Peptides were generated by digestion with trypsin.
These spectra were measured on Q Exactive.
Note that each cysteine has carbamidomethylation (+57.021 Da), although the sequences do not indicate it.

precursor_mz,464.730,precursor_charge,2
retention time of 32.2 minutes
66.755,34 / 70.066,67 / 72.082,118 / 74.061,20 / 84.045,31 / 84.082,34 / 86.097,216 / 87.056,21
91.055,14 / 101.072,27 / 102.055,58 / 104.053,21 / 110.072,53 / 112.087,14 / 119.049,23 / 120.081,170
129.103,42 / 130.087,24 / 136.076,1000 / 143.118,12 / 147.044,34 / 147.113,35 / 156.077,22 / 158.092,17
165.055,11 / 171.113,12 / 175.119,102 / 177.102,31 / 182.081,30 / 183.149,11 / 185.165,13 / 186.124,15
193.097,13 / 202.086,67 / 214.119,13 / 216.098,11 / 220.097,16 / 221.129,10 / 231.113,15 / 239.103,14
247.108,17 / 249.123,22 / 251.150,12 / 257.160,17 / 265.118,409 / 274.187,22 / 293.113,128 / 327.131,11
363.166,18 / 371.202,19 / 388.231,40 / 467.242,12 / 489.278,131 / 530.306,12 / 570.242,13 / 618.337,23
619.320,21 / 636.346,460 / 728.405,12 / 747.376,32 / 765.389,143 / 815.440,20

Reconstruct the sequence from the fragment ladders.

The precursor ion (m/z 464.730, charge 2+) has a neutral mass of 927.445 Da.

The y-ion series, read from the C-terminus, with a start of 19.018 (water plus a proton):
y1 175.119: +156.101 = R
y2 274.187: +99.068 = V
y3 388.231: +114.044 = N
y4 489.278: +101.047 = T
y5 636.346: +147.068 = F
y6 765.389: +129.043 = E
Step from the final y ion to the whole peptide (MH+): 163.06 = Y

Assigned peptide YEFTNVR, theoretical mass 927.445 Da.

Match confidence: 99%
Identified fragments: immonium V at 72.082, immonium T at 74.061, immonium E-H2O at 84.045, immonium N at 87.056, immonium E at 102.055, immonium R-NH3 at 112.087, immonium F at 120.081, immonium Y at 136.076, y1-NH3 at 158.092, y1 at 175.119, internal NV-CO at 186.124, internal NV at 214.119, internal TN at 216.098, internal FT-CO at 221.129, internal FT-H2O at 231.113, internal FT at 249.123, y2-NH3 at 257.160, a2 at 265.118, y2 at 274.187, b2 at 293.113, internal FTN at 363.166, y3-NH3 at 371.202, y3 at 388.231, y4 at 489.278, y5-H2O at 618.337, y5-NH3 at 619.320, y5 at 636.346, y6-H2O at 747.376, y6 at 765.389